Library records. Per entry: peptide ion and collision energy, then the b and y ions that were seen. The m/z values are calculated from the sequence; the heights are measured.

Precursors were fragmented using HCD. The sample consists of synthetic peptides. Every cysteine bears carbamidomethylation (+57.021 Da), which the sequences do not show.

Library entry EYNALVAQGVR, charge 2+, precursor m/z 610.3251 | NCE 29
1. 175.12=7 y1
2. 274.19=2 y2
3. 293.11=10 b2
4. 331.21=12 y3
5. 407.16=14 b3
6. 459.27=14 y4
7. 478.19=13 b4
8. 530.30=80 y5
9. 591.28=5 b5
10. 629.37=100 y6
11. 690.35=2 b6
12. 742.46=59 y7
13. 813.49=28 y8
14. 927.54=35 y9

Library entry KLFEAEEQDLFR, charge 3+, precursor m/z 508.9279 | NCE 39
1. 175.12=64 y1
2. 218.14=2 y3^2+
3. 242.19=8 b2
4. 322.19=75 y2
5. 389.25=18 b3
6. 435.27=96 y3
7. 518.30=17 b4
8. 550.30=100 y4
9. 589.33=25 b5
10. 678.36=45 y5
11. 718.38=20 b6
12. 807.40=19 y6
13. 847.42=6 b7
14. 936.44=4 y7
15. 1007.48=2 y8
16. 1090.51=2 b9

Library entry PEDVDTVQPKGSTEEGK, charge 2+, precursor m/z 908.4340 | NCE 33
1. 147.11=3 y1
2. 204.13=15 y2
3. 227.10=18 b2
4. 333.18=9 y3
5. 342.13=55 b3
6. 441.20=25 b4
7. 462.22=4 y4
8. 556.22=40 b5
9. 563.27=6 y5
10. 630.83=4 y12^2+
11. 650.30=5 y6
12. 657.27=14 b6
13. 688.34=2 y13^2+
14. 707.32=21 y7
15. 737.87=7 y14^2+
16. 756.34=10 b7
17. 795.39=12 y15^2+
18. 806.87=2 b15^2+
19. 835.42=8 y8
20. 859.91=5 y16^2+
21. 884.40=13 b8
22. 932.47=100 y9
23. 1060.53=16 y10
24. 1159.60=11 y11
25. 1260.64=16 y12
26. 1375.67=17 y13
27. 1474.74=3 y14
28. 1589.77=4 y15
29. 1612.73=1 b15

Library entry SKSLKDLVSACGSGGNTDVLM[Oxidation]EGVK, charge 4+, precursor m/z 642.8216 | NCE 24
1. 147.11=11 y1
2. 216.13=10 b2
3. 246.18=3 y2
4. 290.14=2 y5^2+
5. 303.20=7 y3
6. 346.69=16 y6^2+
7. 386.73=3 b7^2+
8. 396.22=14 y7^2+
9. 416.25=5 b4
10. 432.25=11 y4
11. 436.27=17 b8^2+
12. 453.73=3 y8^2+
13. 479.78=5 b9^2+
14. 483.25=2 b15^3+
15. 504.26=9 y9^2+
16. 515.30=7 b10^2+
17. 521.26=3 b16^3+
18. 544.35=2 b5
19. 554.94=28 b17^3+
20. 579.28=42 y5
21. 593.28=8 b18^3+
22. 595.32=11 b11^2+
23. 618.30=2 y12^2+
24. 623.83=6 b12^2+
25. 626.31=2 b19^3+
26. 659.37=2 b6
27. 667.34=10 b13^2+
28. 690.33=1 y14^2+
29. 692.36=100 y6
30. 695.85=7 b14^2+
31. 713.01=1 b21^3+
32. 718.35=1 y21^3+
33. 724.36=22 b15^2+
34. 770.34=2 y15^2+
35. 772.46=4 b7
36. 775.03=1 b23^3+
37. 781.39=45 b16^2+
38. 791.43=45 y7
39. 831.91=6 b17^2+
40. 871.52=13 b8
41. 889.42=70 b18^2+
42. 906.46=34 y8
43. 938.96=15 b19^2+
44. 958.56=3 b9
45. 995.50=3 b20^2+
46. 1007.51=7 y9
47. 1029.59=4 b10
48. 1162.05=2 b23^2+

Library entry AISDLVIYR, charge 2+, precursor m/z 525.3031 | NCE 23
1. 175.12=2 y1
2. 185.13=27 b2
3. 272.16=4 b3
4. 338.18=6 y2
5. 387.19=7 b4
6. 433.24=2 y7^2+
7. 451.27=14 y3
8. 489.78=3 y8^2+
9. 500.27=5 b5
10. 550.33=19 y4
11. 599.34=4 b6
12. 663.42=9 y5
13. 712.42=1 b7
14. 778.45=11 y6
15. 865.48=100 y7

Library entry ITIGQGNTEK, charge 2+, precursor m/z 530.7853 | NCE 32
1. 147.11=3 y1
2. 215.14=40 b2
3. 276.16=2 y2
4. 338.67=2 y6^2+
5. 377.20=4 y3
6. 423.72=8 y8^2+
7. 474.24=2 y9^2+
8. 491.25=3 y4
9. 548.27=20 y5
10. 676.33=10 y6
11. 733.35=100 y7
12. 846.43=76 y8
13. 947.48=35 y9

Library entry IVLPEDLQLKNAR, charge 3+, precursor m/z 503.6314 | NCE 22
1. 213.16=35 b2
2. 326.24=8 b3
3. 421.76=2 y7^2+
4. 479.28=1 y8^2+
5. 543.80=2 y9^2+
6. 592.33=100 y10^2+
7. 648.87=99 y11^2+
8. 698.40=11 y12^2+